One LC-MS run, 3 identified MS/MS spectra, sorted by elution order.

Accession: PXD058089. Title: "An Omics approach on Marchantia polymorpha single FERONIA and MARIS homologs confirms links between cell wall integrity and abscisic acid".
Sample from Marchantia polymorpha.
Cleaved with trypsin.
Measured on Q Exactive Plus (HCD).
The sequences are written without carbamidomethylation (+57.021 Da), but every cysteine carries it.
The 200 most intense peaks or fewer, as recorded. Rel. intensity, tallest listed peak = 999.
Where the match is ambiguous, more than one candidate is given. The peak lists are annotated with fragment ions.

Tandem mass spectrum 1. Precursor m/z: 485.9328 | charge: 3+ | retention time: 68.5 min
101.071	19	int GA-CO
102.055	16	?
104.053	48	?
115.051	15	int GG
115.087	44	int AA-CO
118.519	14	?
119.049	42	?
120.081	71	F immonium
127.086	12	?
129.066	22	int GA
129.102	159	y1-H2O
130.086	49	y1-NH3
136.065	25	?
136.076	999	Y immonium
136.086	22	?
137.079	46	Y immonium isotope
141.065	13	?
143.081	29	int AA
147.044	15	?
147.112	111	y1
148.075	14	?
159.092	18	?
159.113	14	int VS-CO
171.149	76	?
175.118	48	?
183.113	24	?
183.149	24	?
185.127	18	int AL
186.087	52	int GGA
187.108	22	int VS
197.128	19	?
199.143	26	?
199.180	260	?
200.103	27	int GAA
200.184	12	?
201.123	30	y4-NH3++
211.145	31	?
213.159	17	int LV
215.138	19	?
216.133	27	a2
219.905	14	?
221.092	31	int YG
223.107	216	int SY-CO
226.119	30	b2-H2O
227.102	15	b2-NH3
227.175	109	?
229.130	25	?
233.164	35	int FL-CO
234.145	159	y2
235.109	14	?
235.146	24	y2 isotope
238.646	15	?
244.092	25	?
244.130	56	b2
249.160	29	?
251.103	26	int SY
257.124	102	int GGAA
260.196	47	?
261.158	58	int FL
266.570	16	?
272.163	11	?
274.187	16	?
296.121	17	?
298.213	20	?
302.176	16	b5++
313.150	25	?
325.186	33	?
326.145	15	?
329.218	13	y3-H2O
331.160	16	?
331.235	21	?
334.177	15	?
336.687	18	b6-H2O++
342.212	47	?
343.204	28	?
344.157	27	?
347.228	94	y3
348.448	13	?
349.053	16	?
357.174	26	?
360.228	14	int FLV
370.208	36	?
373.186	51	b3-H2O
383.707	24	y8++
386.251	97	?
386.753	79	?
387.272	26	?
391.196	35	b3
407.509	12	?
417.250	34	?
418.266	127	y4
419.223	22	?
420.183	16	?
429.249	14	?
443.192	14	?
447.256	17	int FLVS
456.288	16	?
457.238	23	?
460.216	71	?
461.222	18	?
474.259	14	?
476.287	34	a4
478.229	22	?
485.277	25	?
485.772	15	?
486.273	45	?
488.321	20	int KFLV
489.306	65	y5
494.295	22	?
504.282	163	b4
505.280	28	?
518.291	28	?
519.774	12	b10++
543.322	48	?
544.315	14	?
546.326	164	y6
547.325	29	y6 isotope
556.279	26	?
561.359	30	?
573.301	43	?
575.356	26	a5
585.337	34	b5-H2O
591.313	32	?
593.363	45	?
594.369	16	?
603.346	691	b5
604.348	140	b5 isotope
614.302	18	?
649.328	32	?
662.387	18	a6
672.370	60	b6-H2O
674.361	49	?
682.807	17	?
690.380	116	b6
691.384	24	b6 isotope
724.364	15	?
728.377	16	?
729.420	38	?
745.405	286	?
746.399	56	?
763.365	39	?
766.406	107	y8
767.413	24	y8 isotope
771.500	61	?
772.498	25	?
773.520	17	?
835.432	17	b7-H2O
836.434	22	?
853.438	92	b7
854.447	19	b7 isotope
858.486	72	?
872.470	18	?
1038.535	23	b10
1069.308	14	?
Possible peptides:
- DKFLVSYGGAALSK: 0.99
PTMs: none
Probably mixed in: ILAMSLAPR, charge 2, m/z 486.29; its peaks: y1 175.118, b2 227.175, b3 298.213, b4 429.249, y5 543.322, y6 674.361, y7 745.405, y8 858.486

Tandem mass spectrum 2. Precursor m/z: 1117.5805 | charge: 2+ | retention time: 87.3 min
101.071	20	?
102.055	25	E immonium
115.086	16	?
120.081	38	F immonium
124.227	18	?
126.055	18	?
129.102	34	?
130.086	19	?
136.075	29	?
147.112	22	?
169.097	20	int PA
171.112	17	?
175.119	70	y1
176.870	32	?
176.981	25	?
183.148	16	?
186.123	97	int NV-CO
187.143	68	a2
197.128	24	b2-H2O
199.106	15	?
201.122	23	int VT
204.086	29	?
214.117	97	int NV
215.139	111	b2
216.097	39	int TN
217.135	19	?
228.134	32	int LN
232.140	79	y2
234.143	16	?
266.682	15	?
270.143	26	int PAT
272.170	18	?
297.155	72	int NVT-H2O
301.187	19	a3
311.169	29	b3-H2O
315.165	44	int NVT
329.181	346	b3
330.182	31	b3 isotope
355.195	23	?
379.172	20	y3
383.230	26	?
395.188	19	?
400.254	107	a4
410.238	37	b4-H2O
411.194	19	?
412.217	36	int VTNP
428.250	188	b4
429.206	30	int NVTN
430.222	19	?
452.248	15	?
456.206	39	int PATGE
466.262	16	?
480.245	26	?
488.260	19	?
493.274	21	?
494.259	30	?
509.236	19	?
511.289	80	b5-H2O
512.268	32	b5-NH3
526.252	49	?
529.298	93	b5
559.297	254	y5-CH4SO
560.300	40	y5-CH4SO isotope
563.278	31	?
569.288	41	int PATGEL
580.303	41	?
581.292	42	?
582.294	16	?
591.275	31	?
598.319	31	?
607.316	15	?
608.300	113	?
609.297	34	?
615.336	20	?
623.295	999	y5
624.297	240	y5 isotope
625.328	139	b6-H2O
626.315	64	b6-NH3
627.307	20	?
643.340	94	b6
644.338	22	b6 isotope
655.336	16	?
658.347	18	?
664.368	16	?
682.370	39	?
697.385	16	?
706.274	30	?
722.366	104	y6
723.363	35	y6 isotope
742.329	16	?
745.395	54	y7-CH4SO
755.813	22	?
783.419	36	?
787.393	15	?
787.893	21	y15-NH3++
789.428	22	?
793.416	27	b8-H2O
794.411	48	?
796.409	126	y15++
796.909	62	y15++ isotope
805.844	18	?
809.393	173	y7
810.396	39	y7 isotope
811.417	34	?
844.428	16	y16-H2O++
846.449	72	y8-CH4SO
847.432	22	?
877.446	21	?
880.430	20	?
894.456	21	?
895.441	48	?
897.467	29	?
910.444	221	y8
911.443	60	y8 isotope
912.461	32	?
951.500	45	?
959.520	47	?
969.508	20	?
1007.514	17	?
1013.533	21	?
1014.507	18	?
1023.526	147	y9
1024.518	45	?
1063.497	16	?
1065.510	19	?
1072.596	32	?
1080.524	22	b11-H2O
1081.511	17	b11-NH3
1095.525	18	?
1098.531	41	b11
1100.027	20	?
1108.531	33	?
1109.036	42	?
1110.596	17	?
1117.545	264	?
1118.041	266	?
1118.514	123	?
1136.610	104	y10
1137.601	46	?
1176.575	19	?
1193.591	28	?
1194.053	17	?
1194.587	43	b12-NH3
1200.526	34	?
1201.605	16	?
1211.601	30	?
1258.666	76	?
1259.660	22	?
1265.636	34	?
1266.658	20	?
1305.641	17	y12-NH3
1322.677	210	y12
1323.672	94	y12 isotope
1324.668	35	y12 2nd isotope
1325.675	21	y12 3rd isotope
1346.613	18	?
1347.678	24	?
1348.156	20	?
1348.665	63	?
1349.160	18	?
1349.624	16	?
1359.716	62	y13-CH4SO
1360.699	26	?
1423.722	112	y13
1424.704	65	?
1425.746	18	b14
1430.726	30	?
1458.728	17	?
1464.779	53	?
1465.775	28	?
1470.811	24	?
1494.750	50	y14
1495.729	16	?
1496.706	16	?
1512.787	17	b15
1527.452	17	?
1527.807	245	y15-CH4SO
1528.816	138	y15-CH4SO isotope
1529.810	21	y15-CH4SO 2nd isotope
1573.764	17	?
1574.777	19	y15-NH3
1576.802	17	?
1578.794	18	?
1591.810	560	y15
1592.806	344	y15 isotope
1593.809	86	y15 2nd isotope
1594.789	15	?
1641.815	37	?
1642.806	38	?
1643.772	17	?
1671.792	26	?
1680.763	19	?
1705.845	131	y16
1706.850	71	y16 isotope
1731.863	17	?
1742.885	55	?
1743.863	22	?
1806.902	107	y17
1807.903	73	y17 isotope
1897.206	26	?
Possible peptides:
- TLNVTNPATGELLTSVPFM[Oxidation]GR: 0.99
PTMs: oxidation on M19

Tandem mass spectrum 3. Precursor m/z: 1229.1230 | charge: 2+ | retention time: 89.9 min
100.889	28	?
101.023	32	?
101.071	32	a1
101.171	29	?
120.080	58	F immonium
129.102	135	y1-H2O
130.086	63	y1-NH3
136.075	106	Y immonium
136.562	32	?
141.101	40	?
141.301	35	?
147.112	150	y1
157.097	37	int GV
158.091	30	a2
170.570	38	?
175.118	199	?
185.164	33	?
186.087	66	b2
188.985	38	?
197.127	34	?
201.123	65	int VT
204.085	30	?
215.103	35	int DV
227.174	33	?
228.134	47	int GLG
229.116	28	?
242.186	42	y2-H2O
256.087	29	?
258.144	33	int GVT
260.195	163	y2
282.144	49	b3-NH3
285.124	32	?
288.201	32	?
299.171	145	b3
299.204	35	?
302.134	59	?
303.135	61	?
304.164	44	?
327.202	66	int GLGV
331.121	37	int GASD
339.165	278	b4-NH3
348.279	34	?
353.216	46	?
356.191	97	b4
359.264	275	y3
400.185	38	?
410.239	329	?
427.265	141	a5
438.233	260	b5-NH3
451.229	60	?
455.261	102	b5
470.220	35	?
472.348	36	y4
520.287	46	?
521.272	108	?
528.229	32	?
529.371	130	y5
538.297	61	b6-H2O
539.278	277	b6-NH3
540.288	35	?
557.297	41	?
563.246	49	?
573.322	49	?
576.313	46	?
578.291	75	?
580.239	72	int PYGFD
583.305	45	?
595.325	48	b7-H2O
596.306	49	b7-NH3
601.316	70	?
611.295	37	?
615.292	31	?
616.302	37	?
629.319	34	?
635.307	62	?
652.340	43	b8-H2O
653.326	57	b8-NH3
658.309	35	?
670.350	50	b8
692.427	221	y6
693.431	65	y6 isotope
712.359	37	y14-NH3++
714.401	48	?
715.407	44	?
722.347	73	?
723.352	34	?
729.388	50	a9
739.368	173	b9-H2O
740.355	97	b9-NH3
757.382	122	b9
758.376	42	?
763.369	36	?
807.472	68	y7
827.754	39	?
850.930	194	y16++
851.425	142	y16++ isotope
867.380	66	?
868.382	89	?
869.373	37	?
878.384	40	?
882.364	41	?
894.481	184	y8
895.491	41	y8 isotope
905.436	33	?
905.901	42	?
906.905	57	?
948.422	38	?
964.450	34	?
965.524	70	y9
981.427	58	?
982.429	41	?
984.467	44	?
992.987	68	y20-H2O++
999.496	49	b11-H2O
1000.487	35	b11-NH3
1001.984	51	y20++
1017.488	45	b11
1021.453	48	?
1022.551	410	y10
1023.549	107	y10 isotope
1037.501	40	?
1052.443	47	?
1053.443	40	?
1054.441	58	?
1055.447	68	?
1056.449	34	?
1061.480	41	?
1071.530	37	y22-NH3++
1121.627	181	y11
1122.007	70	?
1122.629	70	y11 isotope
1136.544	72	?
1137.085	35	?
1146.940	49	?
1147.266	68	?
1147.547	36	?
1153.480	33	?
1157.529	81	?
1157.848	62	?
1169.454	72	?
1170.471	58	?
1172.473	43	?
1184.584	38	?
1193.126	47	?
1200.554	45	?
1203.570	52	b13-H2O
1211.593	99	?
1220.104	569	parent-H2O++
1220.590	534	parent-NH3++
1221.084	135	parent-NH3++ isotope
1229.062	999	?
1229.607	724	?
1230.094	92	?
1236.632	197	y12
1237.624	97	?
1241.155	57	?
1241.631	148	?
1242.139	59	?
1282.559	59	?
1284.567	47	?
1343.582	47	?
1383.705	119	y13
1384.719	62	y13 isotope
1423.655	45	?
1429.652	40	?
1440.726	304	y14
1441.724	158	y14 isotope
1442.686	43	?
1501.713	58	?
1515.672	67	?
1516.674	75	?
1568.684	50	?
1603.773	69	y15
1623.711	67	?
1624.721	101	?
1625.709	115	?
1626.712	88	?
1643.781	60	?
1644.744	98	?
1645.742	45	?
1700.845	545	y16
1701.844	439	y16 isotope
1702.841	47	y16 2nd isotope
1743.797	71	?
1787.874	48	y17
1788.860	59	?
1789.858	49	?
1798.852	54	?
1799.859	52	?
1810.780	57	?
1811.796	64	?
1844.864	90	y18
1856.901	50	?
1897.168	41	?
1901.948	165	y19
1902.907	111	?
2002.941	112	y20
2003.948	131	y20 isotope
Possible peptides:
- QGLGVTGGSPYGFDVGASDYGIVLK: 0.99
PTMs: none; Protein match: peptidylprolyl isomerase (AXG93_2685s1040, A0A176WJQ1)